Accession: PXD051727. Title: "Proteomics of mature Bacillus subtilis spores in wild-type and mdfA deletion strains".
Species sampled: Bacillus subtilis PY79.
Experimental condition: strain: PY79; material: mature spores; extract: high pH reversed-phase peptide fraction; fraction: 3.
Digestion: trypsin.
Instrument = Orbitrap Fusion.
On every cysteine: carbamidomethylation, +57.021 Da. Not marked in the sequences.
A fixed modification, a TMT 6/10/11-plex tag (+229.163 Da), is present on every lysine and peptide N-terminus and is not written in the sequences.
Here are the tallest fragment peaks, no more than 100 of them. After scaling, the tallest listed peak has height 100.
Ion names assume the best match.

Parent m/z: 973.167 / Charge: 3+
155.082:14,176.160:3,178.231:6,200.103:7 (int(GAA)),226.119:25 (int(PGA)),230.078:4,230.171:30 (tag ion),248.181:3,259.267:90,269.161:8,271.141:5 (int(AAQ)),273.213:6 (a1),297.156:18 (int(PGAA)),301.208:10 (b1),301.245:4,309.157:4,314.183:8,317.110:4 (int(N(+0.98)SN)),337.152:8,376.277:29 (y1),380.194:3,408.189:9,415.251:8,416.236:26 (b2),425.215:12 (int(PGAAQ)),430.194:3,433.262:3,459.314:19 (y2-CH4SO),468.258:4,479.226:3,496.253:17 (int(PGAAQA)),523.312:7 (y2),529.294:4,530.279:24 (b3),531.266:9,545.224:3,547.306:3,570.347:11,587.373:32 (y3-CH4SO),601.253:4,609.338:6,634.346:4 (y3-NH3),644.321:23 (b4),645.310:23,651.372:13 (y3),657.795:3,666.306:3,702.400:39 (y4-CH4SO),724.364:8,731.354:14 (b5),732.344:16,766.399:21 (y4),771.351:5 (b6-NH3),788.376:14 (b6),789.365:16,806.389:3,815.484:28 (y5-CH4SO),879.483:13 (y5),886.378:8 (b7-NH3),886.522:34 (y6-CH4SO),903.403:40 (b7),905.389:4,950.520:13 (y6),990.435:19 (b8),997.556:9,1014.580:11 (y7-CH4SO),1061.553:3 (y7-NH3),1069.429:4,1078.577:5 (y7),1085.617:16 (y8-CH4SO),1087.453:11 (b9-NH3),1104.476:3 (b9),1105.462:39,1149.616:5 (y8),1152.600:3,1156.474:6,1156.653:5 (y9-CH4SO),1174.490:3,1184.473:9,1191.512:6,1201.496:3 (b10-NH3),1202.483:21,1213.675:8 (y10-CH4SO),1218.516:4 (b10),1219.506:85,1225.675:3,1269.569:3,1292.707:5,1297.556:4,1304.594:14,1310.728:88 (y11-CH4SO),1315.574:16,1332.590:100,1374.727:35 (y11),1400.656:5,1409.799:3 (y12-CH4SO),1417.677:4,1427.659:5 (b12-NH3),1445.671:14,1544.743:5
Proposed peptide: AN(+0.98)NNSGN(+0.98)SNNLLVPGAAQAIDQM(+15.99)K [less likely, 30%]; alternatively ANN(+0.98)NSGN(+0.98)SNNLLVPGAAQAIDQM(+15.99)K [less likely, 25%]; alternatively AN(+0.98)NN(+0.98)SGNSNNLLVPGAAQAIDQM(+15.99)K [less likely, 15%]; alternatively ANNN(+0.98)SGN(+0.98)SNNLLVPGAAQAIDQM(+15.99)K [less likely, 15%]; alternatively anything else [less likely, 15%]
The peaks do not settle the modification site.
Protein: Small, acid-soluble spore protein A (sspA, P04831)
Species: Bacillus subtilis